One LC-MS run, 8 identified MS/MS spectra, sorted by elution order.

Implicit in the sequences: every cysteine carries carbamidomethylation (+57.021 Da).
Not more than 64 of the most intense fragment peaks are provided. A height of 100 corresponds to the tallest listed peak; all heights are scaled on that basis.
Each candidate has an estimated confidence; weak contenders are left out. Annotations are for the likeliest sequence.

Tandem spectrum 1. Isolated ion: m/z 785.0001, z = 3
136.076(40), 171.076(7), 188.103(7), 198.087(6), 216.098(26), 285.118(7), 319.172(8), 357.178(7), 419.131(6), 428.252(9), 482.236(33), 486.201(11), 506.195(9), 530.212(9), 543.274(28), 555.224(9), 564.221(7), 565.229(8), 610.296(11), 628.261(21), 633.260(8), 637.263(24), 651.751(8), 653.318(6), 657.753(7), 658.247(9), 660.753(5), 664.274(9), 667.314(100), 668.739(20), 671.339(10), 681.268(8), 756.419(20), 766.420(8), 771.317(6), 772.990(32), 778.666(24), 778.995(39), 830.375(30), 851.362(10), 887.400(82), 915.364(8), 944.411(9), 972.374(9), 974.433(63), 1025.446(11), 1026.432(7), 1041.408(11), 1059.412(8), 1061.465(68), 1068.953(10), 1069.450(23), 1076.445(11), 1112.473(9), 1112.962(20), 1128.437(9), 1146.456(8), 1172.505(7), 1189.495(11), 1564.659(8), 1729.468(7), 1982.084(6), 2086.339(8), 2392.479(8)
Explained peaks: 136.076 imm Y, 188.103 a2, 198.087 b2-H2O, 216.098 b2, 285.118 b3-H2O, 319.172 y3, 482.236 y4, 486.201 b10-H2O^2+, 506.195 b5-NH3, 530.212 b11-NH3^2+, 610.296 y5, 633.260 b6-H2O, 637.263 b13-H2O^2+, 667.314 y6, 681.268 b14-NH3^2+, 771.317 b7-NH3, 778.666 precursor-H2O^3+, 778.995 precursor-NH3^3+, 830.375 y7, 851.362 y17^2+, 887.400 y8, 915.364 b9-NH3, 972.374 b10-NH3, 974.433 y9, 1025.446 y20^2+, 1059.412 b11-NH3, 1061.465 y10, 1068.953 y21^2+, 1069.450 y21^2+ 13C, 1076.445 b11, 1112.473 y22^2+, 1146.456 b12-NH3, 1172.505 y11-NH3, 1564.659 y16
Putative peptide: QSSYGQHGSGSSQSSGYGQYGSR at M+1
Reliability: 90%
Competing matches: none in contention

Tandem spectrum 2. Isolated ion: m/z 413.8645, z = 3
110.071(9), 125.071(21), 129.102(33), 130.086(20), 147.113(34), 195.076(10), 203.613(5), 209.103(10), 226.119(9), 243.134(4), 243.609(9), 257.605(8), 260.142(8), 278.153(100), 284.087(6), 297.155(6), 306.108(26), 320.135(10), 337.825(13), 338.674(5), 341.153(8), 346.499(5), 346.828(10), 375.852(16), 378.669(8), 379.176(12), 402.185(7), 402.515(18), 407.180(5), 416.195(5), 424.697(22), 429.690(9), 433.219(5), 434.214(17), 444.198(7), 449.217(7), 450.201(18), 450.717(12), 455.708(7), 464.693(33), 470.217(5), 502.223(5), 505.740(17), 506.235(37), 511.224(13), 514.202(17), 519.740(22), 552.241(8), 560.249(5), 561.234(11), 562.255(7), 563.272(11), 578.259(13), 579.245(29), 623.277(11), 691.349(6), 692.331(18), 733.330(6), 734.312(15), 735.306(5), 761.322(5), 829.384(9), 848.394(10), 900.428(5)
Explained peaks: 110.071 imm H, 129.102 y1-H2O, 130.086 y1-NH3, 147.113 y1, 195.076 b2-NH3, 260.142 y2-H2O, 278.153 y2, 297.155 internal-PQA, 375.852 y10^3+, 434.214 internal-PQAH, 450.201 y4, 450.717 y8^2+, 505.740 y9-H2O^2+, 506.235 y9-NH3^2+, 561.234 y5-H2O, 563.272 y10^2+, 579.245 y5, 692.331 y6, 829.384 y7, 900.428 y8
Putative peptide: NPQAHIEGN[Deamidated]MK
Reliability: 99%
Competing matches: none in contention

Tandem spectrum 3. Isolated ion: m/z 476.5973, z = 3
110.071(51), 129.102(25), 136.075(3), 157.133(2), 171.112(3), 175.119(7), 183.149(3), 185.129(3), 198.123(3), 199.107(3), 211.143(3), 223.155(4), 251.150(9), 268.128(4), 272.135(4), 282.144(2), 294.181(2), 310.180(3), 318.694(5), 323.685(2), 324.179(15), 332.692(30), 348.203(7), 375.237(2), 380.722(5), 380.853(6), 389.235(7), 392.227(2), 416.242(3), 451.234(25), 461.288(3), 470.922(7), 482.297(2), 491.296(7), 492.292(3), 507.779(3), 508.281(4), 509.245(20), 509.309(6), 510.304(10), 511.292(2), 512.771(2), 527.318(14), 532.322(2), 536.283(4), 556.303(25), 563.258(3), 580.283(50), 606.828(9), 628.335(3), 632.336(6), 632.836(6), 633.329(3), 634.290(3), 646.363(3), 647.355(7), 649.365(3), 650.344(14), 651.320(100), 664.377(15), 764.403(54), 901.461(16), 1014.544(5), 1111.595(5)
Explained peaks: 110.071 imm H, 136.075 imm Y, 157.133 internal-LA-CO, 175.119 y1, 183.149 internal-PL-CO, 185.129 internal-LA, 198.123 b2-H2O, 199.107 b2-NH3, 211.143 internal-PL, 223.155 internal-LH-CO, 251.150 internal-LH, 272.135 y2-NH3, 323.685 b6-H2O^2+, 324.179 b6-NH3^2+, 332.692 b6^2+, 348.203 internal-PLH, 380.722 b7-NH3^2+, 389.235 b7^2+, 416.242 b8-NH3^2+, 451.234 y8^2+, 461.288 internal-PLHL, 470.922 precursor-NH3^3+, 507.779 y9^2+, 508.281 y9^2+ 13C, 509.245 y4, 509.309 b5-H2O, 527.318 b5, 532.322 internal-PLHLA, 556.303 y10^2+, 563.258 y5-NH3, 580.283 y5, 606.828 y11^2+, 634.290 y6-NH3, 646.363 b6-H2O, 647.355 b6-NH3, 650.344 y12^2+, 651.320 y6, 664.377 b6, 764.403 y7, 901.461 y8, 1014.544 y9, 1111.595 y10
Putative peptide: KSTPLHLAAGYNR
Reliability: 99%
Competing matches: none in contention

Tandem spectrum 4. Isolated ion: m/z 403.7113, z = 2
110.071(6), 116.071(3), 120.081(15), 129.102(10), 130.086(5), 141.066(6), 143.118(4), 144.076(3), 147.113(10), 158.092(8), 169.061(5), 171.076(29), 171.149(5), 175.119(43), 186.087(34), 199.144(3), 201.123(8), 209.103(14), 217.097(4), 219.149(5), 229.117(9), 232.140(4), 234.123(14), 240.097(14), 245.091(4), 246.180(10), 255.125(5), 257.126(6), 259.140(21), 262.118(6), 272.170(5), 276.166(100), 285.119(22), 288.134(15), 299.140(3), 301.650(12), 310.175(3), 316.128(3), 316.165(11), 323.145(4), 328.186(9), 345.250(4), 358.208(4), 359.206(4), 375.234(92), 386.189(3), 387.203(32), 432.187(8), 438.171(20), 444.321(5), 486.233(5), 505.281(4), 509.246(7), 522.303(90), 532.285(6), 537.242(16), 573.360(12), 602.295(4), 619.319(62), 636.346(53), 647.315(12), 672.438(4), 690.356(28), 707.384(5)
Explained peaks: 120.081 imm F, 158.092 y1-NH3, 171.076 b2, 175.119 y1, 186.087 internal-AN, 201.123 internal-VT, 234.123 internal-NF-CO, 257.126 a3, 259.140 y2-NH3, 262.118 internal-NF, 276.166 y2, 285.119 b3, 358.208 y3-NH3, 375.234 y3, 432.187 b4, 505.281 y4-NH3, 522.303 y4, 619.319 y5-NH3, 636.346 y5, 690.356 y6-NH3, 707.384 y6
Putative peptide: [Acetyl]-GANFVTR
Reliability: 99%
Competing matches: none in contention

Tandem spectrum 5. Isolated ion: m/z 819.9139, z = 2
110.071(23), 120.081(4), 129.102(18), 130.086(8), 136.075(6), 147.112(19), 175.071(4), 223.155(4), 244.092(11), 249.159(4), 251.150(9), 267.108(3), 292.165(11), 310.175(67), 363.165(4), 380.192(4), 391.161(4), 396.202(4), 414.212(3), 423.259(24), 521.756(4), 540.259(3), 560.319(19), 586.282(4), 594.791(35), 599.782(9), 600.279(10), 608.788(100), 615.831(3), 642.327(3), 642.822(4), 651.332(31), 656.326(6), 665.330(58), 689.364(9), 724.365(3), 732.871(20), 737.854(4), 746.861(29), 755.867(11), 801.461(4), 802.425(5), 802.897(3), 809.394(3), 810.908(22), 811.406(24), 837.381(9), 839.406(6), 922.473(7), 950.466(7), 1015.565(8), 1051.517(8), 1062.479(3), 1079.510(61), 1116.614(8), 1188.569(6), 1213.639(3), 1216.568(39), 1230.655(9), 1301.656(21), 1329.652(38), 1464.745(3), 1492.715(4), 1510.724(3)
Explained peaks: 110.071 imm H, 120.081 imm F, 129.102 y1-H2O, 130.086 y1-NH3, 136.075 imm Y, 147.112 y1, 175.071 b2, 223.155 internal-HL-CO, 244.092 b3-H2O, 251.150 internal-HL, 267.108 internal-EH, 292.165 y2-H2O, 310.175 y2, 363.165 internal-FNT, 380.192 internal-IEH, 391.161 b4-H2O, 414.212 internal-HLY, 423.259 y3, 540.259 b10^2+, 560.319 y4, 599.782 b11-H2O^2+, 600.279 b11-NH3^2+, 608.788 b11^2+, 615.831 y10^2+, 656.326 b12-H2O^2+, 665.330 b12^2+, 689.364 y5, 724.365 y12-NH3^2+, 737.854 b13-H2O^2+, 746.861 b13^2+, 810.908 precursor-H2O^2+, 811.406 precursor-NH3^2+, 837.381 b8, 922.473 a9, 950.466 b9, 1015.565 y8, 1051.517 a10, 1062.479 b10-NH3, 1079.510 b10, 1116.614 y9, 1188.569 a11, 1213.639 y10-NH3, 1216.568 b11, 1230.655 y10, 1301.656 a12, 1329.652 b12, 1464.745 y12, 1492.715 b13
Putative peptide: SSSFNTGRIEHLYK
Reliability: 99%
Competing matches: none in contention

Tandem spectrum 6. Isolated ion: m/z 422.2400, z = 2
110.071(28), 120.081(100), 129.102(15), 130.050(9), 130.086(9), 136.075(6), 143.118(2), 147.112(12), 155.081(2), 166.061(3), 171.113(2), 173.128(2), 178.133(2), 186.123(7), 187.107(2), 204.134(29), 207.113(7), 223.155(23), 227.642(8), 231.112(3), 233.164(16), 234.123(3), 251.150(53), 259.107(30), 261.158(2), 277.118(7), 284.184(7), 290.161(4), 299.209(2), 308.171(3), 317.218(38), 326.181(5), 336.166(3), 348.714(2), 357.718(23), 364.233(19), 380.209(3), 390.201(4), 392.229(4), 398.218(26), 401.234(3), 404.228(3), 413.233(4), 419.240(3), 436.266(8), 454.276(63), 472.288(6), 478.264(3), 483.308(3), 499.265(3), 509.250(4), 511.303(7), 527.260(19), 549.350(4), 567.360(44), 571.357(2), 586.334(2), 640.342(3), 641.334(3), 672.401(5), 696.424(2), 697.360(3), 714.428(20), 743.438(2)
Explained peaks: 110.071 imm H, 120.081 imm F, 129.102 y1-H2O, 130.050 b1, 130.086 y1-NH3, 143.118 internal-IG-CO, 147.112 y1, 171.113 internal-IG, 186.123 y2-H2O, 187.107 y2-NH3, 204.134 y2, 223.155 internal-LH-CO, 227.642 y4^2+, 233.164 internal-FL-CO, 251.150 internal-LH, 259.107 b2-H2O, 261.158 internal-FL, 277.118 b2, 284.184 y5^2+, 299.209 y3-H2O, 308.171 internal-HIG, 317.218 y3, 357.718 y6^2+, 364.233 internal-LHI, 390.201 b3, 398.218 internal-FLH, 413.233 precursor-H2O^2+, 436.266 y4-H2O, 454.276 y4, 499.265 a4, 509.250 b4-H2O, 511.303 internal-FLHI, 527.260 b4, 567.360 y5, 640.342 b5, 697.360 b6, 714.428 y6
Putative peptide: [Acetyl]-SFLHIGK
Reliability: 99%
Competing matches: none in contention

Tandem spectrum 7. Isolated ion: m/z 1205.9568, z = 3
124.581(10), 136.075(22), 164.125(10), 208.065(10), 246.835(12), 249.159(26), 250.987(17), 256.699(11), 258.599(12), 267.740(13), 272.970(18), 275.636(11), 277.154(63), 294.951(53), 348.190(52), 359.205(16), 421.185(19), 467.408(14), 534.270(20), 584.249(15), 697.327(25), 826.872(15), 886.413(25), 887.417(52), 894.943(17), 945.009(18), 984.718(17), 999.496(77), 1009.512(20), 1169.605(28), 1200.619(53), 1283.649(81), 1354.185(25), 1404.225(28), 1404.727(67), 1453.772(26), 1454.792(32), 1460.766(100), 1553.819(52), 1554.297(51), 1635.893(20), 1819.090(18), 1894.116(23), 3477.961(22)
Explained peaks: 136.075 imm Y, 249.159 a2, 277.154 b2, 348.190 b3, 359.205 y3, 421.185 internal-AYW, 534.270 internal-AYWI, 584.249 internal-YAYW, 697.327 b5, 886.413 y7, 894.943 b14^2+, 999.496 y8, 1169.605 y10, 1283.649 y11, 1354.185 y23^2+, 1453.772 y13
Putative peptide: LYAYWIVVNFREAYNLFAVNGILFNHESPR
Reliability: 90%
Competing matches: none in contention

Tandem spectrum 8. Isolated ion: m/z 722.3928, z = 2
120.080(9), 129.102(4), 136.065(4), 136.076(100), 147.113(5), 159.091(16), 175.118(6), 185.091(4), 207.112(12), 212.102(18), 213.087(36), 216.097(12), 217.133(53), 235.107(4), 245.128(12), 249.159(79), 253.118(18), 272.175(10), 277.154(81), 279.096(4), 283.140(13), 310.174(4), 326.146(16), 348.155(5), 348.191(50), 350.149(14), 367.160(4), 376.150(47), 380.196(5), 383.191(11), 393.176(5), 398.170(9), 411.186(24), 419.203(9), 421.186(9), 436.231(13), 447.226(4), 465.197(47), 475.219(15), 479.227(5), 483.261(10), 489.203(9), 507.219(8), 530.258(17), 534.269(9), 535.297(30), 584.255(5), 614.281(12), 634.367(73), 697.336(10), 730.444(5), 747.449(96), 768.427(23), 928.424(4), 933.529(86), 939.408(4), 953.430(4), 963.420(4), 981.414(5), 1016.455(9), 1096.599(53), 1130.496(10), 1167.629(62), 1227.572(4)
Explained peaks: 120.080 imm F, 136.076 imm Y, 159.091 imm W, 175.118 y1, 207.112 internal-YA-CO, 235.107 internal-YA, 249.159 a2, 277.154 b2, 348.191 b3, 350.149 internal-YW, 398.170 internal-YAY, 419.203 y3-NH3, 421.186 internal-AYW, 436.231 y3, 534.269 internal-AYWI, 535.297 y4, 634.367 y5, 697.336 b5, 747.449 y6, 933.529 y7, 1096.599 y8, 1167.629 y9
Putative peptide: LYAYWIVVNFR
Reliability: 99%
Competing matches: none in contention

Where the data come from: The sample was obtained from Homo sapiens. The proteins had been digested by trypsin. Ions fragmented via HCD.